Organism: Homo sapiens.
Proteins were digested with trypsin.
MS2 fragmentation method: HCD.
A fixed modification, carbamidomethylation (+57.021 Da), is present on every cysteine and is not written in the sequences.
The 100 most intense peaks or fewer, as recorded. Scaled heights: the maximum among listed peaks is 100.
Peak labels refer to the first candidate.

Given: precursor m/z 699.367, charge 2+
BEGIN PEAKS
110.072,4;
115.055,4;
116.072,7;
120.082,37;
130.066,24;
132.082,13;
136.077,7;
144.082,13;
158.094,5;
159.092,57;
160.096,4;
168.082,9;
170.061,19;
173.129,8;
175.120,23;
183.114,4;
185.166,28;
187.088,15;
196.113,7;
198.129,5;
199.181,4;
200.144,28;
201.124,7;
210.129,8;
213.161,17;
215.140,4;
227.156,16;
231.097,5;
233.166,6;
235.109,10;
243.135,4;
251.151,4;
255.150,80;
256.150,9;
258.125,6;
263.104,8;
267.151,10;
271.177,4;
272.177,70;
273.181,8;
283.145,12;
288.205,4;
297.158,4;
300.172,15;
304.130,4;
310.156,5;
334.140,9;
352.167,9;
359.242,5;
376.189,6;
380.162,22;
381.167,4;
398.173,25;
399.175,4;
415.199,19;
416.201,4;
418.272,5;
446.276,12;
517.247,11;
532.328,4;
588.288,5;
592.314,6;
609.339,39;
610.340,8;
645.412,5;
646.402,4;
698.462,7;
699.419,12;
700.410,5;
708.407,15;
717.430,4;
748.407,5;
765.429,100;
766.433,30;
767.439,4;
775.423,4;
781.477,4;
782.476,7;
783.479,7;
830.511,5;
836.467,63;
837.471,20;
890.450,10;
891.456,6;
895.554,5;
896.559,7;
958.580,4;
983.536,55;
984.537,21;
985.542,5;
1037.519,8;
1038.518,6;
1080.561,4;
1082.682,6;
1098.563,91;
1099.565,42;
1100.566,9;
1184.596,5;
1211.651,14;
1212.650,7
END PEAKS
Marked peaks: y1 175.120 | y2 288.205 | y3 359.242 | y4 446.276 | y5 609.339 | y6 708.407 | y7 765.429 | y8 836.467 | y9 983.536 | y10 1098.563 | y11 1211.651 | b2 300.172 | b3 415.199 | y1-NH3 158.094 | y2-NH3 271.177 | y5-NH3 592.314 | y7-NH3 748.407 | y10-H2O 1080.561 | a2 272.177 | internal DF-CO 235.109 | internal DF 263.104 | internal DFA 334.140 | internal LDF 376.189 | Imm-F 120.082 | Imm-Y 136.077 | Imm-W 159.092 | Imm-W 13C 160.096 | a2 13C 273.181 | b3 13C 416.201 | y5 13C 610.340 | y7 13C 766.433 | y7 13C2 767.439 | y8 13C 837.471 | y9 13C 984.537 | y9 13C2 985.542 | y10 13C 1099.565 | y10 13C2 1100.566 | y11 13C 1212.650
Ranked matches:
#1 WLDFAGVYSALR [0.99]
PTMs: none; Calculated mass: 1396.7139 Da; Backbone bonds with an ion: 11 of 11; Source protein: Protein phosphatase 1 regulatory subunit 15B (PPP1R15B, Q5SWA1); Species: Homo sapiens; Observed mass: 1396.719 Da